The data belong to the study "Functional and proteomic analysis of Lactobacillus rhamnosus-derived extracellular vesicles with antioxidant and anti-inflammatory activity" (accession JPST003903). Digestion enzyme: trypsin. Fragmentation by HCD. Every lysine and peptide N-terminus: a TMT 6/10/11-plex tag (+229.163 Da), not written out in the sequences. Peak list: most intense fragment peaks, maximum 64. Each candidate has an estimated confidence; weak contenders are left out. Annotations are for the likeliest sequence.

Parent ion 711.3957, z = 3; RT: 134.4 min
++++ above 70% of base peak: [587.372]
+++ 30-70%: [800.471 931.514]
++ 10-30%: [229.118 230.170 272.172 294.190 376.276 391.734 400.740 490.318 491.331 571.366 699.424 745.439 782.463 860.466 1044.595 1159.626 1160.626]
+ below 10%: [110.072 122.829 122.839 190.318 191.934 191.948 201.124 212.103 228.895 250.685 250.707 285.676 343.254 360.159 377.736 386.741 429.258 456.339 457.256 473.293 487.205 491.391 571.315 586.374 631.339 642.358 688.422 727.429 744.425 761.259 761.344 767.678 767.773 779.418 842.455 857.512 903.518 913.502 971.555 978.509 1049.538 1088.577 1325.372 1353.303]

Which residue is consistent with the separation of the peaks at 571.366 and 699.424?
The match is glutamine (Q): gap 128.058, residue mass 128.059.

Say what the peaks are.
y3 587.372 | b5 800.471 | b6 931.514 | y2 490.318 | y3(2+) 294.190 | tag ion 230.170 | b8 13C 1160.626 | b8 1159.626 | b5-H2O 782.463 | y1 376.276 | b3 571.366 | b4 699.424 | y5 745.439 | y6 860.466 | b7 1044.595 | int(ID) 229.118 | b1 343.254 | y5-H2O 727.429 | b2 456.339 | int(ID-CO) 201.124 | y2-NH3 473.293 | int(MID) 360.159 | y8 1088.577 | y4 688.422 | y6-H2O 842.455 | y3-NH3(2+) 285.676 | b6-H2O 913.502 | a6 903.518 | int(PN) 212.103

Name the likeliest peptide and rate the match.
  LIDQTMIDLDGTPNK 0.99